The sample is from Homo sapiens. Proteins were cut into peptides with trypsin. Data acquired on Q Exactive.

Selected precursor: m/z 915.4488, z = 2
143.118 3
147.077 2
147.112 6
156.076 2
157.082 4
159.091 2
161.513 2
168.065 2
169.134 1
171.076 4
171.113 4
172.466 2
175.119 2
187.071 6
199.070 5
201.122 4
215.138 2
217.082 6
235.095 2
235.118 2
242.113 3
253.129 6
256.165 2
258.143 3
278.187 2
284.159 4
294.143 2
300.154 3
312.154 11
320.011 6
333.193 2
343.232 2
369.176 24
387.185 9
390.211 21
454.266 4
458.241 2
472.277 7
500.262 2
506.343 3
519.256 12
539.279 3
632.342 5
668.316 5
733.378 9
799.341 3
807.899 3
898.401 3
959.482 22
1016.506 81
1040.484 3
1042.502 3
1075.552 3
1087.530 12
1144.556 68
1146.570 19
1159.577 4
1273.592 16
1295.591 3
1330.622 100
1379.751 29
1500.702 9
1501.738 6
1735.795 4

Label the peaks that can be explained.
internal-LG-CO (143.118), y1 (147.112), imm. W (159.091), internal-LG (171.113), internal-GE (187.071), b2-H2O (199.070), internal-SL (201.122), internal-TL (215.138), b2 (217.082), internal-SLG (258.143), internal-LGE (300.154), b3-H2O (312.154), y2 (333.193), b4-H2O (369.176), b4 (387.185), y3 (390.211), a5 (472.277), b5 (500.262), y4 (519.256), b6-H2O (539.279), y5 (632.342), b7-H2O (668.316), y6 (733.378), y8 (959.482), y9 (1016.506), y10 (1087.530), y11 (1144.556), y12 (1273.592), y13 (1330.622), y15 (1500.702)

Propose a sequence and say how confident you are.
ESLGLGEGAGPETLEGWK
Confidence in the match: secure, 99%

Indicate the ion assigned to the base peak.
The ion observed at m/z 1330.622 is y13. It represents the last 13 residues (GEGAGPETLEGWK), charge 1+.

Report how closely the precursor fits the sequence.
Theoretical m/z 915.4494; mass error -0.7 ppm.

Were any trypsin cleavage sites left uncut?
Count: 0.